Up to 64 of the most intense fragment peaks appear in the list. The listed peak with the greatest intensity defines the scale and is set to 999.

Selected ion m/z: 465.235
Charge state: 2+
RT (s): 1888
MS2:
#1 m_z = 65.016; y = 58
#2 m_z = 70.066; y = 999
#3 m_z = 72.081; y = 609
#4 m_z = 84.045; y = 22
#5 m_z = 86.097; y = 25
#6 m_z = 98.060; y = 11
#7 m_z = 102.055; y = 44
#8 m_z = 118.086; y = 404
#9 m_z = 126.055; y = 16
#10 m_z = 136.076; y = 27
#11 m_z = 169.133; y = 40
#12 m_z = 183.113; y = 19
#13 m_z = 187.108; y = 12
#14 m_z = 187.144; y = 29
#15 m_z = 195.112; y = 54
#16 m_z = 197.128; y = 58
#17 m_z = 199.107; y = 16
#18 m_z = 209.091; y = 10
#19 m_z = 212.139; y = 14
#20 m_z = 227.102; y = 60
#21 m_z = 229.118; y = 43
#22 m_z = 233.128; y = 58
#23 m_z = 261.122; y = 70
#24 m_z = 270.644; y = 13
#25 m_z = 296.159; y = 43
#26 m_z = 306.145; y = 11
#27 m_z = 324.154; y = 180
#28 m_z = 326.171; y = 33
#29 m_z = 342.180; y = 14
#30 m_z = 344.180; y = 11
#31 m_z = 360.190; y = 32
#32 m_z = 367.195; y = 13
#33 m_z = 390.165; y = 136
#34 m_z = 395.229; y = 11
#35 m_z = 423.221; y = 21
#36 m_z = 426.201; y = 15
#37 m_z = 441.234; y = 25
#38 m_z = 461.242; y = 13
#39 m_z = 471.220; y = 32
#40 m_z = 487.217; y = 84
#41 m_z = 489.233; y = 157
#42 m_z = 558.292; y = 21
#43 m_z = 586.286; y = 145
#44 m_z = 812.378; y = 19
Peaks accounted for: 118.086 y1, 344.180 y3, 441.234 y4, 197.128 b2, 360.190 b3, 489.233 b4, 586.286 b5, 812.378 b7, 229.118 y2-18, 326.171 y3-18, 423.221 y4-18, 342.180 b3-18, 471.220 b4-18, 169.133 a2, 558.292 a5, 195.112 internal-PP, 199.107 internal-EP-28, 209.091 internal-EP-18, 227.102 internal-EP, 233.128 internal-PY-28, 261.122 internal-PY, 306.145 internal-EPP-18, 324.154 internal-EPP, 390.165 internal-PYE, 487.217 internal-PYEP, 70.066 immonium P, 72.081 immonium V, 84.045 immonium E-18, 102.055 immonium E, 136.076 immonium Y
Possible sequences:
  VPYEPPEV (confidence 95%)
Modified residues: none | Share of listed intensity explained: 92% | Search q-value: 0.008 | From protein: Cellular tumor antigen p53 (TP53, P04637) | Position in protein: 218-225 | Measured neutral mass: 928.455 Da

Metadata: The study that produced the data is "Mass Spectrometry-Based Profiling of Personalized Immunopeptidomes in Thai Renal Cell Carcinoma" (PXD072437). The sample originates from Homo sapiens. Sample conditions: material: kidney tumour tissue; clinical group: renal cell carcinoma; extract: HLA class I immunopeptides (W6/32 immunoprecipitation); fraction: 2. There was no protease digestion in this experiment. Spectra were acquired on Q Exactive HF.